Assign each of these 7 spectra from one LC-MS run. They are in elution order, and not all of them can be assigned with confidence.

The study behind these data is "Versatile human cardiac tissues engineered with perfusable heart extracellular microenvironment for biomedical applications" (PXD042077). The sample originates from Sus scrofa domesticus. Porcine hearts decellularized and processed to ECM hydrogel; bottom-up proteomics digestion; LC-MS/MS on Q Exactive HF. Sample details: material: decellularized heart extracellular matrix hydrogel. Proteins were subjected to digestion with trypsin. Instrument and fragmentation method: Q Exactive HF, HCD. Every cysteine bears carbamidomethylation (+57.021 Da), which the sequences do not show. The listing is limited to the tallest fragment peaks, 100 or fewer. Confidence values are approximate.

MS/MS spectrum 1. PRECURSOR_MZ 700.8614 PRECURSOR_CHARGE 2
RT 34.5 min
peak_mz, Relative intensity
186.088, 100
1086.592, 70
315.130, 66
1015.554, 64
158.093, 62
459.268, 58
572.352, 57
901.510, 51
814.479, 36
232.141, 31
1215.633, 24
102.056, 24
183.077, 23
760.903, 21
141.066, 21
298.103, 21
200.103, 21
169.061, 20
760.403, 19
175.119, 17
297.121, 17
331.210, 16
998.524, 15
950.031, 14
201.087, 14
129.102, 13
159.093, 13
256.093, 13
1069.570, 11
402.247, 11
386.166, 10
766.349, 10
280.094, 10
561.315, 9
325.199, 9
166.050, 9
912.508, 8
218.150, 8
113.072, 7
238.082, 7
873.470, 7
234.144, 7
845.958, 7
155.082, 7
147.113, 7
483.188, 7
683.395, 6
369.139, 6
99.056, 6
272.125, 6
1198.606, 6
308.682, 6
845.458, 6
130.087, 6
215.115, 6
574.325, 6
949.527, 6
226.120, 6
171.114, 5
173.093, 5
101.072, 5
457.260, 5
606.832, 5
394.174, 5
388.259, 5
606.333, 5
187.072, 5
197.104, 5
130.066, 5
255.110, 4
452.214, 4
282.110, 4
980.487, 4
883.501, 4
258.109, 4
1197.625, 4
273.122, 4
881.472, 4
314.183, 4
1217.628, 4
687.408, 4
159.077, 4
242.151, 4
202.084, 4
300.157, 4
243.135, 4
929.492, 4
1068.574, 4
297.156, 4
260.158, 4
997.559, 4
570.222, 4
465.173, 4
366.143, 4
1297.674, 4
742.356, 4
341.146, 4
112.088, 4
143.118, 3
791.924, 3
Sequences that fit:
1. NAEANSLELGAVGR (secure)
PTMs: none; Formula: C57H97N19O22
Interpreted peaks:
immonium E	102.056
immonium R-NH3	112.088
LG-CO internal	143.118
a2	158.093
b2-NH3	169.061
LG internal	171.114
AE-CO internal	173.093
y1	175.119
AE-H2O internal	183.077
b2	186.088
AE internal	201.087
NS internal	202.084
y2-NH3	215.115
y2	232.141
LGA internal	242.151
LE internal	243.135
ANS-H2O internal	255.110
AEA internal	272.125
ANS internal	273.122
b3-H2O	297.121
b3-NH3	298.103
ELG internal	300.157
y3-NH3	314.183
b3	315.130
y3	331.210
b4-NH3	369.139
b4	386.166
y4	402.247
y5	459.268
b5-NH3	483.188
y6	572.352
y8	814.479
y9-H2O	883.501
y9	901.510
y10-NH3	998.524
y10	1015.554
y11-H2O	1068.574
y11-NH3	1069.570
y11	1086.592
y12-H2O	1197.625
y12-NH3	1198.606
y12	1215.633
Probable co-eluting peptide: AQPARPPPPAQLGEIGEAVAK, charge 3, m/z 699.72; its peaks: y1 147.113, b2 200.103, y2 218.150, b3 297.156, y4 388.259, y7 687.408, y9 873.470, b9 912.508

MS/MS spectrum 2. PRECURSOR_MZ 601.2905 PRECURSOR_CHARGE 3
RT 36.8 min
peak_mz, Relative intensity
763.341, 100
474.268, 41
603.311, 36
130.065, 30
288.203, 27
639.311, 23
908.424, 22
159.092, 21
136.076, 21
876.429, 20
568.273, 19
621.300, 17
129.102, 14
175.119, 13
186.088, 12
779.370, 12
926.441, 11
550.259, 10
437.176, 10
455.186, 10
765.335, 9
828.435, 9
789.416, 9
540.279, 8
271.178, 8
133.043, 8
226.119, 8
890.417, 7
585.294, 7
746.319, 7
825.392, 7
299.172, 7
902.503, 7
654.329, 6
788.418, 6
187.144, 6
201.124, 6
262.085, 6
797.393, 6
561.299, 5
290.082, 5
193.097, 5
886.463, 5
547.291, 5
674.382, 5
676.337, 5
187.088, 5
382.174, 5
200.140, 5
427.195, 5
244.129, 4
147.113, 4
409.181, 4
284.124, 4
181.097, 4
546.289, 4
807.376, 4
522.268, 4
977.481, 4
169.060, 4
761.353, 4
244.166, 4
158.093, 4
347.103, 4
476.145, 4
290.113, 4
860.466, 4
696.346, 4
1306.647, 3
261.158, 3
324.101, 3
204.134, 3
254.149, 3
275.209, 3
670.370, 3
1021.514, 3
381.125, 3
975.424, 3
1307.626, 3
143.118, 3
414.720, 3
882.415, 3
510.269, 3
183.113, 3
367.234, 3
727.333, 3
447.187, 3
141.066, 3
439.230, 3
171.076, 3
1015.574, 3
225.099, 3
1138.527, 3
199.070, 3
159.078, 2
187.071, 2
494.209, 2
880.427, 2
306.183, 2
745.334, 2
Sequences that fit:
1. ETSHLAWTICEGELR (secure)
PTMs: only the fixed ones; Formula: C77H120N22O26S
Interpreted peaks:
immonium C(cam)	133.043
y1-NH3	158.093
EG-CO internal	159.078
immonium W	159.092
EG-H2O internal	169.060
y1	175.119
EG internal	187.071
SH internal	225.099
CE-CO internal	262.085
y2-NH3	271.178
y2	288.203
CE internal	290.082
CEG internal	347.103
y6 2+	382.174
a4	427.195
b4-H2O	437.176
TSHL internal	439.230
b4	455.186
y4	474.268
CEGE internal	476.145
a5	540.279
b5-H2O	550.259
b5	568.273
y5	603.311
b6-H2O	621.300
b6	639.311
y6-H2O	745.334
y6-NH3	746.319
y6	763.341
a7	797.393
b7-H2O	807.376
b7	825.392
y7	876.429
b8-H2O	908.424
b8	926.441
y8	977.481
b9-H2O	1021.514

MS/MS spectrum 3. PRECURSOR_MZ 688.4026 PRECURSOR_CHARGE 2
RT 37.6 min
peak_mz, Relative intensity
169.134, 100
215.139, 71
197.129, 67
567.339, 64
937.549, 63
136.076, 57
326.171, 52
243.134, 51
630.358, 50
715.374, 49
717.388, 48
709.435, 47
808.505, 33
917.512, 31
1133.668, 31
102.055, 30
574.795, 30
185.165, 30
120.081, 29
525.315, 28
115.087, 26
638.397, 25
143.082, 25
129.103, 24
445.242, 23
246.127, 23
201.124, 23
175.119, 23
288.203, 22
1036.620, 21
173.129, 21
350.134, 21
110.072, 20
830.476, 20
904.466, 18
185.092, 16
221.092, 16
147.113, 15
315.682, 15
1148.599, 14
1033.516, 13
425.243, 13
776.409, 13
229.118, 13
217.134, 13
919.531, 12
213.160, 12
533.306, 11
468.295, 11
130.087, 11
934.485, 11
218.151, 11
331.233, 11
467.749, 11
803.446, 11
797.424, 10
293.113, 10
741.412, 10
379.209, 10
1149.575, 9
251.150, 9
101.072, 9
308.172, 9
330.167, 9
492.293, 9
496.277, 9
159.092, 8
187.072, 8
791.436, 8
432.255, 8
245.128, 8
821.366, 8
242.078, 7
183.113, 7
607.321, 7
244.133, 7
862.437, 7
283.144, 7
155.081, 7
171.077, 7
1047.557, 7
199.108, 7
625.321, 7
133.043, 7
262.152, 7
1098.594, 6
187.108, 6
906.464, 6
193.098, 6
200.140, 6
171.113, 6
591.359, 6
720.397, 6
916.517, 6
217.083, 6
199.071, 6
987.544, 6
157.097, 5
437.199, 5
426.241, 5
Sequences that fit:
1. IEPVEVALGHLAK (secure)
PTMs: none; Formula: C63H106N16O18
Interpreted peaks:
immonium E	102.055
immonium H	110.072
y1-H2O	129.103
y1-NH3	130.087
y1	147.113
y2-H2O	200.140
y2-NH3	201.124
a2	215.139
y2	218.151
b2	243.134
LGH internal	308.172
EPV internal	326.171
y3	331.233
ALGH internal	379.209
PVEV internal	425.243
y4	468.295
PVEVA internal	496.277
y5	525.315
y11 2+	567.339
y6	638.397
y7	709.435
b7-H2O	720.397
y8	808.505
y9-H2O	919.531
y9	937.549
y10	1036.620
y11	1133.668
Probable co-eluting peptide: VIDKEGVYEISLSPTGISR, charge 3, m/z 688.37; its peaks: y1 175.119, b2 213.160, y2 262.152, y4 432.255, y5 533.306, y6 630.358, y7 717.388, b7 741.412, y8 830.476, y9 917.512, b9 1033.516

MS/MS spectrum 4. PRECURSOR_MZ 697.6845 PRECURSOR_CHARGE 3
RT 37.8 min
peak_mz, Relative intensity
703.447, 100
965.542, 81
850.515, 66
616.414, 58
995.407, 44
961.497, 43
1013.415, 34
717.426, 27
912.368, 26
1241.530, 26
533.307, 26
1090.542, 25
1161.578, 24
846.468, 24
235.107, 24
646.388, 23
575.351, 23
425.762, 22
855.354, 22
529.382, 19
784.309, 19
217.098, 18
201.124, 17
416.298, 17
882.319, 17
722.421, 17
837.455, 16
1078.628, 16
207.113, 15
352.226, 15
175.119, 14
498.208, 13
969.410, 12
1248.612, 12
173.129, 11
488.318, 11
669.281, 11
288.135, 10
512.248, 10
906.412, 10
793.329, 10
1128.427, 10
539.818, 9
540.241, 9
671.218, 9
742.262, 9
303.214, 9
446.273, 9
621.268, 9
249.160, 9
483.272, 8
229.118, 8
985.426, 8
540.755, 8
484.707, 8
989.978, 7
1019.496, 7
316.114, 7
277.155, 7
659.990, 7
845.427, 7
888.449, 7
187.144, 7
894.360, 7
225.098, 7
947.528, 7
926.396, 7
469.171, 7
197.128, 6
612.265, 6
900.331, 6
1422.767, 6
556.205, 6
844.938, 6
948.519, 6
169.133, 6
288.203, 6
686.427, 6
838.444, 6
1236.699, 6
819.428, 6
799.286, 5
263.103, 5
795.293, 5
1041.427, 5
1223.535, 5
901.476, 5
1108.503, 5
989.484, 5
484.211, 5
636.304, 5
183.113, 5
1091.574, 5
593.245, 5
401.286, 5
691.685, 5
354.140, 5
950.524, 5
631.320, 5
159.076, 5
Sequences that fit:
1. ISDSHEDAGTLDFSSLLRK (secure)
PTMs: none; Formula: C89H143N25O33
Interpreted peaks:
GT internal	159.076
a2	173.129
b2-H2O	183.113
b2	201.124
FS-CO internal	207.113
FS-H2O internal	217.098
SH internal	225.098
LD internal	229.118
FS internal	235.107
DF internal	263.103
y2	303.214
EDA internal	316.114
y6 2+	352.226
SHE internal	354.140
y3	416.298
y7 2+	425.762
DSHE internal	469.171
y8 2+	483.272
b10-H2O 2+	498.208
a5	512.248
y4	529.382
y9 2+	539.818
b5	540.241
b12-H2O 2+	612.265
y5	616.414
b12 2+	621.268
y18 3+	659.990
b6	669.281
y6-NH3	686.427
prec-H2O 3+	691.685
y6	703.447
b7	784.309
y15 2+	844.938
y7	850.515
b8	855.354
y16 2+	888.449
b9-H2O	894.360
b9	912.368
y8-H2O	947.528
y8-NH3	948.519
y8	965.542
a10	985.426
y18 2+	989.484
y18 2+ M+1	989.978
b10-H2O	995.407
b10	1013.415
y9	1078.628
b11-H2O	1108.503
y11	1236.699
b12	1241.530
y13	1422.767

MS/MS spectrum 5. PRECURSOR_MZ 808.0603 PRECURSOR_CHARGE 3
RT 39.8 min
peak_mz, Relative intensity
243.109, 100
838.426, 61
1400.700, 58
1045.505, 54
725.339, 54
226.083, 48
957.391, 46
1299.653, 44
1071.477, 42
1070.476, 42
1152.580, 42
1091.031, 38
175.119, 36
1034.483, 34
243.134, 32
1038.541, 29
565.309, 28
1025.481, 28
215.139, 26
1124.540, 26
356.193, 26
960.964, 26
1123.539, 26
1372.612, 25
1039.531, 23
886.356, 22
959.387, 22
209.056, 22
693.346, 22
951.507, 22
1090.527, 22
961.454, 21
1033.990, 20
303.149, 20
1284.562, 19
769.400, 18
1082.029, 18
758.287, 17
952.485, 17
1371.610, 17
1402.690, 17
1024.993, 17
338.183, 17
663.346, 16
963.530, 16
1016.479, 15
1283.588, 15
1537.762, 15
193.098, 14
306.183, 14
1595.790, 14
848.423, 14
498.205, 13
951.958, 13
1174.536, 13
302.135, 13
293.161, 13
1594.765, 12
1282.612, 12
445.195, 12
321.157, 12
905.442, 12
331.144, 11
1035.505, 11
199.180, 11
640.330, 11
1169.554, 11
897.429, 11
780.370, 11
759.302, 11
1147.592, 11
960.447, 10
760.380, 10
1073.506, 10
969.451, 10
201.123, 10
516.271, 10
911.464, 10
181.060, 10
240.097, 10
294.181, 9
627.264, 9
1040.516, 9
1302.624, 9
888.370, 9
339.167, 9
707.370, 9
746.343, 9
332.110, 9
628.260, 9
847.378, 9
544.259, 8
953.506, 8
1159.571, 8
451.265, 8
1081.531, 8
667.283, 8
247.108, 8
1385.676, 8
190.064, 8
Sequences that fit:
1. NQIEQNTGHTFNSLLCNLYR (secure)
PTMs: only the fixed ones; Formula: C103H160N32O34S
Interpreted peaks:
y1	175.119
SL internal	201.123
b2-NH3	226.083
b2	243.109
y2-NH3	321.157
y2	338.183
b3-NH3	339.167
b3	356.193
y3	451.265
y4	565.309
y5	725.339
y12-H2O 2+	760.380
y6	838.426
y14 2+	848.423
y15 2+	905.442
y7	951.507
y16-NH3 2+	960.964
y17-H2O 2+	1024.993
y17-NH3 2+	1025.481
y17 2+	1033.990
b18-NH3 2+	1034.483
y8	1038.541
y18-H2O 2+	1081.531
y18-NH3 2+	1082.029
y18 2+	1090.527
y18 2+ M+1	1091.031
b19 2+	1124.540
y9	1152.580
y10-NH3	1282.612
y10	1299.653
y11	1400.700
y12	1537.762
y13	1594.765
Probable co-eluting peptide: LESDVLAQMEYCR, charge 2, m/z 807.37; its peaks: b2 243.134, b4 445.195, b5 544.259, y6 886.356, y7 957.391, y8 1070.476, y11 1371.610

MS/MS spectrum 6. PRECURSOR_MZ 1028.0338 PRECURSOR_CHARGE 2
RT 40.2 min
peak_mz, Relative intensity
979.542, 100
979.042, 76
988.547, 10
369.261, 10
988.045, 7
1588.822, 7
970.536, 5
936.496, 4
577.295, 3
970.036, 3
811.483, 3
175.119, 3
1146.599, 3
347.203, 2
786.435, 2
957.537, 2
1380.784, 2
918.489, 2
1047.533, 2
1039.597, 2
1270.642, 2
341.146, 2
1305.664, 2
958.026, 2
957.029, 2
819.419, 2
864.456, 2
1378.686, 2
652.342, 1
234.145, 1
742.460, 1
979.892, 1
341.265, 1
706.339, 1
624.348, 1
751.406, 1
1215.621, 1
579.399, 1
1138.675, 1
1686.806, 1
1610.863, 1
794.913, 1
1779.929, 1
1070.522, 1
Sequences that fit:
1. M[+15.9949]KPLDGAALYTGSALEFVR (uncertain)
2. AFSRSSSLTQHQRVHTGR (outside chance)
More than one sequence is compatible with the scan.
Interpreted peaks for the first candidate:
y1	175.119
y17	1779.929

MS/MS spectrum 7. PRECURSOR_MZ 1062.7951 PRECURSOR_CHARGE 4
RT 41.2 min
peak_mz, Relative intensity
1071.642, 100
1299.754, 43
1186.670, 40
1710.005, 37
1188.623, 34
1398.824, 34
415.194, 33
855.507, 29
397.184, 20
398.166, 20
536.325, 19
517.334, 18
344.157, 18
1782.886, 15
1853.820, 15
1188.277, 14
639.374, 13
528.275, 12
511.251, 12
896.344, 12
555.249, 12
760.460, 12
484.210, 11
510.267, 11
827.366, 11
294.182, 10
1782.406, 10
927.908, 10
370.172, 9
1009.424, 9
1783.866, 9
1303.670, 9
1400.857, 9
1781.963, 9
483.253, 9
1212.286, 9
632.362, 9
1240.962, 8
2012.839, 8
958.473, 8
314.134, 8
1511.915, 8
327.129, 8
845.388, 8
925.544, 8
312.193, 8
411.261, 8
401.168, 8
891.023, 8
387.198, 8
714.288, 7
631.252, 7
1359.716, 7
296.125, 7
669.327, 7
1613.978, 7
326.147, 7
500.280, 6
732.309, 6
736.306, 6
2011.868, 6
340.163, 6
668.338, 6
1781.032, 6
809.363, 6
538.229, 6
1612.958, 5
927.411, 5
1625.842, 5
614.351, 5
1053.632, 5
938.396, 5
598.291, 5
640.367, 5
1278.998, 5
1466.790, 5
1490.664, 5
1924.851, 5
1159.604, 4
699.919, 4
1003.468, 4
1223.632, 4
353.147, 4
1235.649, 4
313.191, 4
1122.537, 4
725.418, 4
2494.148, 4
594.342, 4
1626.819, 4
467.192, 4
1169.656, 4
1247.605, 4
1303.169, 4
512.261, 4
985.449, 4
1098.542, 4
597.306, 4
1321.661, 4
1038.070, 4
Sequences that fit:
1. NTAGAISAPSESTETIICKDEYEAPTIVLDPTIKDGLTVK (probable)
PTMs: only the fixed ones; Formula: C184H303N45O67S
Interpreted peaks:
PTI-H2O internal	294.182
PSE-H2O internal	296.125
PTI internal	312.193
PSE internal	314.134
b4-H2O	326.147
b4-NH3	327.129
b4	344.157
a5	387.198
b5-H2O	397.184
b5-NH3	398.166
PSES internal	401.168
PTIV internal	411.261
b5	415.194
a6	500.280
b6-H2O	510.267
b6-NH3	511.251
y5	517.334
b6	528.275
y10 2+	536.325
b7-H2O	597.306
b7-NH3	598.291
y6-H2O	614.351
y6	632.362
PTIVLD internal	639.374
b8-H2O	668.338
b8-NH3	669.327
y13 2+	699.919
y7	760.460
y16 2+	855.507
y17 2+	891.023
y10-H2O	1053.632
y10	1071.642
y11	1186.670
y32 3+	1188.277
y34 3+	1240.962
y12	1299.754
y23 2+	1303.169
y23 2+ M+1	1303.670
y24 2+	1359.716
y13	1398.824
y26 2+	1466.790
y14	1511.915
y15	1612.958
y16	1710.005
y17	1781.032